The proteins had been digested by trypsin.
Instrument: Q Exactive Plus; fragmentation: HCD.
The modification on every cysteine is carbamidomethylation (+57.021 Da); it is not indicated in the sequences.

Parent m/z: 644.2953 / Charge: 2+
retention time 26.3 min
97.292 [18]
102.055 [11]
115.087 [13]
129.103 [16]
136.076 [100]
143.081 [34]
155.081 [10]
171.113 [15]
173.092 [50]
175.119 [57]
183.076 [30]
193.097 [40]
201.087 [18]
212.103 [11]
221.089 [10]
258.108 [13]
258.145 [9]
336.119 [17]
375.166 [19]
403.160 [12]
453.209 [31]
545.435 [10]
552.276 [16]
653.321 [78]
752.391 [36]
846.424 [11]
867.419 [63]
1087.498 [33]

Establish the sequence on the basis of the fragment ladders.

For precursor m/z 644.2953 and charge 2+: neutral mass 1286.576 Da.

Take water plus a proton (19.018) as the start and read the y series from the C-terminus:
y1 175.119: +156.101 = R
y3 453.209: +278.090 = a gap (could be D + Y, or F + M, or M + M(+15.99), in either order)
y4 552.276: +99.067 = V
y5 653.321: +101.045 = T
y6 752.391: +99.070 = V
y7 867.419: +115.028 = D
y9 1087.498: +220.079 = a gap (could be G + Y, in either order)
How far from the last y ion to MH+? 200.09 = a gap (could be A + E, in either order)

b series read N-terminus first; origin at a proton (1.007):
b2 201.087: +200.080 = a gap (could be A + E, in either order)
b3 258.108: +57.021 = G

b 258.108 plus y 867.419 differs from the neutral mass plus two protons by 163.06 = Y

Partial sequence: [200.080]GYDVTV[278.090]R.

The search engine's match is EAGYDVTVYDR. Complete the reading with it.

200.080 = EA (calculated 200.080)
278.090 = YD (calculated 278.090)
The peptide's calculated mass is 1286.578 Da.

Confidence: 0.99
Marked peaks: a1 at 102.06, Y immonium at 136.08, a2 at 173.09, y1 at 175.12, b2-18 at 183.08, b2 at 201.09, b3 at 258.11, int GYD at 336.12, b4-18 at 403.16, y3 at 453.21, y4 at 552.28, y5 at 653.32, y6 at 752.39, y7 at 867.42, y9 at 1087.50